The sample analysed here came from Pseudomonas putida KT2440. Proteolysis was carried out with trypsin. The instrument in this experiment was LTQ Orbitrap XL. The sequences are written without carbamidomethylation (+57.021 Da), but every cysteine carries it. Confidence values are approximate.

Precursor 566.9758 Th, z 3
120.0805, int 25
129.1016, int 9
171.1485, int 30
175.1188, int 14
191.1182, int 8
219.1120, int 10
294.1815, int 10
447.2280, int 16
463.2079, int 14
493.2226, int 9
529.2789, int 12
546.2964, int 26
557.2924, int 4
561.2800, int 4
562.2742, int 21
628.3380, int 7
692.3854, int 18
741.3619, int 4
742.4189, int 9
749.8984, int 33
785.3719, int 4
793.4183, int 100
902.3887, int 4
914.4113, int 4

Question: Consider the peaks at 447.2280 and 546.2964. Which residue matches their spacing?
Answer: Delta = 99.0684; match: valine (V) (residue mass 99.0684).

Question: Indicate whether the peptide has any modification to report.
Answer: No reportable modification.

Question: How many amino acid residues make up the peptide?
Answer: Residues: 15.

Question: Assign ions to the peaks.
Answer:
* 793.4183 = y14 2+
* 749.8984 = y13 2+
* 546.2964 = y5
* 692.3854 = y12 2+
* 447.2280 = y4
* 175.1188 = y1
* 529.2789 = y14 3+
* 742.4189 = y7
* 628.3380 = y11 2+

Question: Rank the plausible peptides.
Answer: ISDKLRDEPVVNSAR
Chance of being right: 0.99